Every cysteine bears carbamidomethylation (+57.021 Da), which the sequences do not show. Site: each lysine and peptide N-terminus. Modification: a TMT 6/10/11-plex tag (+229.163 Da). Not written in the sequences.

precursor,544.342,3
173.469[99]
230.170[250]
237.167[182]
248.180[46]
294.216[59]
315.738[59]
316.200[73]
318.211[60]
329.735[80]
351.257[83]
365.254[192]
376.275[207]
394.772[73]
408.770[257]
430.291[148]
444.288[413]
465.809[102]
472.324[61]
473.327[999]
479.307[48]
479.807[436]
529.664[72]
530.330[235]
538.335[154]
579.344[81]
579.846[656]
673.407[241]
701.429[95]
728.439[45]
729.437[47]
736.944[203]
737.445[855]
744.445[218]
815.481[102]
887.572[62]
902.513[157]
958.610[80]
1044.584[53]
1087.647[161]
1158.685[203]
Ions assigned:
376.275  y1
473.327  y2
237.167  y2(2+)
673.407  y4
744.445  y5
815.481  y6
902.513  y7
1044.584  y9
294.216  b1(2+)
329.735  b2(2+)
365.254  b3(2+)
408.770  b4(2+)
887.572  b5
444.288  b5(2+)
958.610  b6
479.807  b6(2+)
1087.647  b7
1158.685  b8
579.846  b8(2+)
538.335  p-H2O(3+)
230.170  intact tag
Likeliest peptide: KAASAAEAPK
Certainty: secure, 99%
Modified residues: only the fixed ones | Monoisotopic mass: 1630.0022 Da | Bonds covered: 9 of 9 | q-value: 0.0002 | Species: Chaetomium thermophilum | Observed mass: 1630.004 Da

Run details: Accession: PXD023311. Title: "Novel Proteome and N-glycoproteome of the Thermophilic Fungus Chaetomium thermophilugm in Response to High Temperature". Species: Thermochaetoides thermophila. Sample details: strain: CGMCC 3.17990; material: mycelium; medium: CCM medium; time: 3 days growth; temperature: 30, 50 and 55 °C mixed in one TMT set; fraction: 9. Proteolysis was carried out with trypsin. The peptide ions were fragmented by HCD; the mass spectrometer was Q Exactive Plus.